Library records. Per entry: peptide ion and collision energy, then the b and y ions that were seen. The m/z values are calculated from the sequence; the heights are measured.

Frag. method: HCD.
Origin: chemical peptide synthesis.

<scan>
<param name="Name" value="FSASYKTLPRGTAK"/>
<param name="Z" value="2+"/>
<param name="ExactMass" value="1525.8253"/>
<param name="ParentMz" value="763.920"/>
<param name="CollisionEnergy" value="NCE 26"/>
<mz>147.113 235.108 306.145 376.219 393.177 486.303 556.240 567.835 611.351 629.373 646.870 655.349 684.335 690.386 690.867 742.457 785.383 843.505 898.467 971.600 1134.663 1221.695 1292.732 1380.727</mz>
<h>6 10 5 10 16 6 15 16 48 73 49 5 19 29 36 27 21 100 24 66 29 9 5 5</h>
<ann>"y1" "b2" "b3" "y4" "b4" "y9^2" "b5" "y10^2" "y11^2" "y6" "y12^2" "b12^2" "b6" "y13^2" "b13^2" "y7" "b7" "y8" "b8" "y9" "y10" "y11" "y12" "b13"</ann>
</scan>

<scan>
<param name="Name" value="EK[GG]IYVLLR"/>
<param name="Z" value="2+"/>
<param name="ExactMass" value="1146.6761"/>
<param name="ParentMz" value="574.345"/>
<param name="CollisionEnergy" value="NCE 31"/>
<mz>175.119 288.203 372.188 401.287 485.272 500.355 509.824 663.419 776.503</mz>
<h>15 11 11 37 7 31 5 97 100</h>
<ann>"y1" "y2" "b2" "y3" "b3" "y4" "y7^2" "y5" "y6"</ann>
</scan>

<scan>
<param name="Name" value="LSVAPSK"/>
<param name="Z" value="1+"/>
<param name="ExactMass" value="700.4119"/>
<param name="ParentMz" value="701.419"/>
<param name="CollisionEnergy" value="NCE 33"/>
<mz>147.113 201.123 234.145 300.192 331.198 371.229 402.235 468.282 501.303 588.335</mz>
<h>9 6 15 8 100 6 25 1 5 4</h>
<ann>"y1" "b2" "y2" "b3" "y3" "b4" "y4" "b5" "y5" "y6"</ann>
</scan>

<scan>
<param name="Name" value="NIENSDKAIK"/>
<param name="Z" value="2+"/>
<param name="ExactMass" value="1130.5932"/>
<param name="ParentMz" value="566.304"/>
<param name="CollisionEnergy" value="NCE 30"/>
<mz>147.113 228.134 260.197 331.234 357.177 509.282 775.431 872.411 904.473 985.495 1017.557</mz>
<h>11 23 3 3 7 8 34 2 100 1 2</h>
<ann>"y1" "b2" "y2" "y3" "b3" "y9^2" "y7" "b8" "y8" "b9" "y9"</ann>
</scan>

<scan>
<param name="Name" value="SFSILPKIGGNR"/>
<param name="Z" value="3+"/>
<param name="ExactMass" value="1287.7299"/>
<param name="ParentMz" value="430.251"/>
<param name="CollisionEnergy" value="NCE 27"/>
<mz>175.119 235.108 258.648 322.140 322.696 346.183 371.222 403.205 427.764 484.306 516.289 527.822 601.356 644.384 741.437 854.521</mz>
<h>1 24 2 4 7 2 77 21 37 10 23 100 6 8 64 7</h>
<ann>"y1" "b2" "y5^2" "b3" "y6^2" "y3" "y7^2" "y4" "y8^2" "y9^2" "y5" "y10^2" "y11^2" "y6" "y7" "y8"</ann>
</scan>

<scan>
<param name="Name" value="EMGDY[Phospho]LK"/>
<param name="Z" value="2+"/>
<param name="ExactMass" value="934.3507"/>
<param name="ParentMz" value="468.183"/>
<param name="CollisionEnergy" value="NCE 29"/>
<mz>147.113 260.197 261.090 309.630 338.141 403.661 503.227 618.253 675.275 806.315</mz>
<h>7 8 2 2 9 4 20 10 100 4</h>
<ann>"y1" "y2" "b2" "y4^2" "y5^2" "y6^2" "y3" "y4" "y5" "y6"</ann>
</scan>

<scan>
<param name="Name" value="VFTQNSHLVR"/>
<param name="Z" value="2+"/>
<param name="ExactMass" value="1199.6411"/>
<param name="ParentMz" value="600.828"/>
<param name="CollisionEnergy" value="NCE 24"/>
<mz>175.119 247.144 274.187 348.192 387.271 427.236 477.759 524.330 551.294 611.362 725.405 814.384 853.464 927.468 954.512 1026.537</mz>
<h>22 34 14 6 15 8 100 11 60 19 27 6 25 9 66 10</h>
<ann>"y1" "b2" "y2" "b3" "y3" "y7^2" "y8^2" "y4" "y9^2" "y5" "y6" "b7" "y7" "b8" "y8" "b9"</ann>
</scan>

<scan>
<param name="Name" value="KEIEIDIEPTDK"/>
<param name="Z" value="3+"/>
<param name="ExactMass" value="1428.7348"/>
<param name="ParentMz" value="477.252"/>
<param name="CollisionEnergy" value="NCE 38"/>
<mz>147.113 230.624 258.145 262.140 363.187 371.229 460.240 500.271 589.283 613.356 702.367 728.383 817.394 841.467</mz>
<h>25 16 14 48 36 22 100 31 11 12 5 42 5 5</h>
<ann>"y1" "y4^2" "b2" "y2" "y3" "b3" "y4" "b4" "y5" "b5" "y6" "b6" "y7" "b7"</ann>
</scan>

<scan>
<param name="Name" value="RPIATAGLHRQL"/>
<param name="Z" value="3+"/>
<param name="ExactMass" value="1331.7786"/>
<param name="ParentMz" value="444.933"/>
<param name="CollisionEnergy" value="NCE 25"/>
<mz>132.102 254.161 270.169 277.164 305.687 333.706 334.198 362.217 367.245 390.740 397.735 416.262 438.282 448.259 459.269 483.778 537.320 539.330 540.320 553.320 588.846 601.349 610.367 666.405 667.389 723.426 780.473 794.463</mz>
<h>9 3 6 66 5 24 15 34 8 4 18 31 22 9 13 5 19 32 11 100 20 7 36 12 91 38 38 13</h>
<ann>"y1" "b2" "b5^2" "y4^2" "b6^2" "y5^2" "b7^2" "y6^2" "b3" "b8^2" "y7^2" "y3" "b4" "y8^2" "b9^2" "y9^2" "b10^2" "b5" "y10^2" "y4" "y11^2" "b11^2" "b6" "y5" "b7" "y6" "b8" "y7"</ann>
</scan>

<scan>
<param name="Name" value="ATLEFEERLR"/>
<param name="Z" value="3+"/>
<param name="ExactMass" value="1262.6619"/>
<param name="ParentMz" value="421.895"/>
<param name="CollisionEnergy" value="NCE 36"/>
<mz>173.092 175.119 222.656 287.177 288.203 351.698 425.233 489.754 546.296 596.820 702.389 849.458 978.500</mz>
<h>27 65 17 50 9 7 82 100 95 24 8 5 6</h>
<ann>"b2" "y1" "y3^2" "y4^2" "y2" "y5^2" "y6^2" "y7^2" "y8^2" "y9^2" "y5" "y6" "y7"</ann>
</scan>

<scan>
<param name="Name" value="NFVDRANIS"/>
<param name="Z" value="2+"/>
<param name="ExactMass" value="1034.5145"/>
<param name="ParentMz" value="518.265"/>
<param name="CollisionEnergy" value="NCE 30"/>
<mz>106.050 219.134 262.119 352.180 361.187 409.201 465.743 560.315 632.315 675.342 703.352 774.410 817.395 921.479 930.479</mz>
<h>10 7 28 2 11 8 3 6 2 43 8 100 47 3 3</h>
<ann>"y1" "y2" "b2" "b6^2" "b3" "b7^2" "b8^2" "y5" "b5" "y6" "b6" "y7" "b7" "y8" "b8"</ann>
</scan>

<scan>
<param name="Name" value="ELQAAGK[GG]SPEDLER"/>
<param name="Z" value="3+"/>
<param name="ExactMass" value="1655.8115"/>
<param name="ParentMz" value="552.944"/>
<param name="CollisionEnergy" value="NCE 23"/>
<mz>175.119 243.134 304.162 371.193 379.688 417.246 423.204 442.230 450.233 513.267 532.273 544.273 570.288 572.783 608.302 643.820 661.315 707.850 758.368 764.392 812.426 845.400 899.458 1144.559</mz>
<h>3 13 4 17 61 8 24 12 2 7 17 14 4 87 72 100 9 40 75 2 2 41 4 2</h>
<ann>"y1" "b2" "y2" "b3" "y6^2" "y3" "y7^2" "b4" "b8^2" "b5" "y4" "y8^2" "b6" "y9^2" "y10^2" "y11^2" "y5" "y12^2" "y6" "y13^2" "b7" "y7" "b8" "y9"</ann>
</scan>